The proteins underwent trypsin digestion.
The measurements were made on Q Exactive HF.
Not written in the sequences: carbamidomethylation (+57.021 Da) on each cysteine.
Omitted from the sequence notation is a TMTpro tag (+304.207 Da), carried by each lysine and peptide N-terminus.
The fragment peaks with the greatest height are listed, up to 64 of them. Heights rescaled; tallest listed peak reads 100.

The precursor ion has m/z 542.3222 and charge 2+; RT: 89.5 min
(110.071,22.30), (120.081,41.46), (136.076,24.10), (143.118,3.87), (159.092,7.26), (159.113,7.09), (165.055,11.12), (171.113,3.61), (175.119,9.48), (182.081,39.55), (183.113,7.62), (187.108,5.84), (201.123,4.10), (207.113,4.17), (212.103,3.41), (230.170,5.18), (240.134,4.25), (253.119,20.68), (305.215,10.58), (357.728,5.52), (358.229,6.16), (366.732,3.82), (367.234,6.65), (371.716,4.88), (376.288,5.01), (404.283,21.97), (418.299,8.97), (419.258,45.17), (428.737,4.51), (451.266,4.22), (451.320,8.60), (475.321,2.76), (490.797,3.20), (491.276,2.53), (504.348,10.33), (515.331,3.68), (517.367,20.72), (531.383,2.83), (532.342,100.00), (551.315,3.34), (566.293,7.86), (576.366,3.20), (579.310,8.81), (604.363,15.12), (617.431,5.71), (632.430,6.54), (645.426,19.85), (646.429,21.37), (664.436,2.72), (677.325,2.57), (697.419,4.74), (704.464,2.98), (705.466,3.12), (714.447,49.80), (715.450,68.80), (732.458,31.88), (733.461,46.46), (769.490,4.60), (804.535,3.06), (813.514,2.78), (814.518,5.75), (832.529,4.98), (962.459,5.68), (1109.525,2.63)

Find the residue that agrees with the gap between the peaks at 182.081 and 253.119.
They sit 71.038 apart, and that matches alanine (A) (residue mass 71.037).

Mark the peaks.
y1 182.081
y2 253.119
b1 419.258
b2 532.342
b3 645.426
b4 732.458
b4-H2O 714.447
b5-H2O 813.514
a2 504.348
a3 617.431
a4 704.464
int(VA-CO) 143.118
int(SV-CO) 159.113
int(VA) 171.113
int(LS-H2O) 183.113
int(SV) 187.108
int(LS) 201.123
immonium Y 136.076
cleaved tag 305.215

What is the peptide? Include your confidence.
1. NLLSVAY	high, 99%

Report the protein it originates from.
14-3-3 protein epsilon (Ywhae, P62260), residues 43 to 49 (other genes whose proteins hold it: 8).

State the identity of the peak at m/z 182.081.
The peak at m/z 182.081 comes from y1, that is, the last residue (Y), charge 1+.